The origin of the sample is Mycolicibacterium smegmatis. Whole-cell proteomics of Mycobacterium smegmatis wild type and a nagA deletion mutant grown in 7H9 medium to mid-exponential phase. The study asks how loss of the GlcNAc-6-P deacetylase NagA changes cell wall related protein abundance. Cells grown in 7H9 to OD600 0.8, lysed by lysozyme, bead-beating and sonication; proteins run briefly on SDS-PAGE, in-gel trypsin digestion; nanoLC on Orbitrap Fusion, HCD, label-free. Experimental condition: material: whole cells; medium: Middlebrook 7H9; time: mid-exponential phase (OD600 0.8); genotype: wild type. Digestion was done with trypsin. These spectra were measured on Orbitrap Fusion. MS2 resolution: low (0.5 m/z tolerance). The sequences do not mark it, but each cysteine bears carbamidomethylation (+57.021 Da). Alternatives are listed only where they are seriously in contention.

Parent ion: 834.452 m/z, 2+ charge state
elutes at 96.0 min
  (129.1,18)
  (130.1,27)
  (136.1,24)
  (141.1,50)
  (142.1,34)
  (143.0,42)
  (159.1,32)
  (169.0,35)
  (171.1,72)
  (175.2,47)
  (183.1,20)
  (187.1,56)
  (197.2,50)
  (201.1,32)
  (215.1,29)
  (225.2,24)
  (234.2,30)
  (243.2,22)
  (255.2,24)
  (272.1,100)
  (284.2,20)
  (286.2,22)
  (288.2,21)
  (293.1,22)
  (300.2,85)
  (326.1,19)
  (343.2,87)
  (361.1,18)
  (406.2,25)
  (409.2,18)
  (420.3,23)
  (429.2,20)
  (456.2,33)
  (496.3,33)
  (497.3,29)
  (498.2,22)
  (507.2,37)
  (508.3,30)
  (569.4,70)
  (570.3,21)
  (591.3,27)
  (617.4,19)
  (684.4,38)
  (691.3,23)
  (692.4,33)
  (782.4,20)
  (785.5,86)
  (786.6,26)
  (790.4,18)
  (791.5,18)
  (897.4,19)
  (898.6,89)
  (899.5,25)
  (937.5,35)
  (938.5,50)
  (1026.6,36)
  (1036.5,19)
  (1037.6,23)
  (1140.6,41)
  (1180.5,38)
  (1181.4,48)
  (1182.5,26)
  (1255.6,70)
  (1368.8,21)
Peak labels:
- a2, 143.0
- b2, 171.1
- y1, 175.2
- y2-NH3, 255.2
- y2 or a3, 272.1
- b3, 300.2
- y3-NH3, 326.1
- y3, 343.2
- y4, 456.2
- y5, 569.4
- y5 iso1, 570.3
- y6, 684.4
- y7, 785.5
- y7 iso1, 786.6
- y8, 898.6
- y8 iso1, 899.5
- y9, 1026.6
- y10, 1140.6
- y11, 1255.6
- y12, 1368.8
Proposed peptides:
- VAELDNQLTDLLAPR (prob. 0.99)
Elemental formula: C72H122N20O25
Calculated monoisotopic mass: 1666.8890 Da
Bond coverage: 12 of 14
Organism: Mycolicibacterium smegmatis
Precursor neutral mass: 1666.889 Da